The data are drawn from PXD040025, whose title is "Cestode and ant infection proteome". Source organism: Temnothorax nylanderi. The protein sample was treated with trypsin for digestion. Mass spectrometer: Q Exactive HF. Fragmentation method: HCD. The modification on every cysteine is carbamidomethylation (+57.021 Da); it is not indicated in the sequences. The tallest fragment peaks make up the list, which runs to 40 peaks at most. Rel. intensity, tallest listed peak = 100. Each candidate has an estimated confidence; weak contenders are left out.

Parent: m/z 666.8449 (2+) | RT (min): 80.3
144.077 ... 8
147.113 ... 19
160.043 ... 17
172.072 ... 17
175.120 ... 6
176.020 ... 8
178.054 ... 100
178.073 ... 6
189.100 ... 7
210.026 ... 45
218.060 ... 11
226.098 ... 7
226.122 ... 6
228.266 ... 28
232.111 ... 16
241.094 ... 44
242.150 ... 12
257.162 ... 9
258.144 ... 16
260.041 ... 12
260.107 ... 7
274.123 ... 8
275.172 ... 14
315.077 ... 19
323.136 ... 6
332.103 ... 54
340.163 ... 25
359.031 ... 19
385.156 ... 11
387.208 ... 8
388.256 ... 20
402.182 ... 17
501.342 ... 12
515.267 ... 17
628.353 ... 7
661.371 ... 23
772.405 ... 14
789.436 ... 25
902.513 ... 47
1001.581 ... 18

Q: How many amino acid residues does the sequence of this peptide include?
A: Number of residues: 11.

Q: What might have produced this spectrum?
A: NGCVIQCLLQK
Chance of being right: 99%
Alternative assignments: none found

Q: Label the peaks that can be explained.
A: b3 332.103, y7 902.513, y6 789.436, y5 661.371, y3 388.256, b3-NH3 315.077, y1 147.113, y8 1001.581, b2 172.072, int(IQC) 402.182, int(IQCL) 515.267, y2-NH3 258.144, y6-NH3 772.405, y2 275.172, y4 501.342, y2-H2O 257.162, int(CLL) 387.208, a2 144.077

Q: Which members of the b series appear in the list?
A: b2 and b3.

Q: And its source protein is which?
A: Pheromone-binding protein Gp-9 (LOC112456884, A0A6J1Q1S9, Temnothorax curvispinosus), residues 65 to 75; it is shared, with other genes numbering 1.

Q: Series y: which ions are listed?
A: y1, y2, y3, y4, y5, y6, y7 and y8.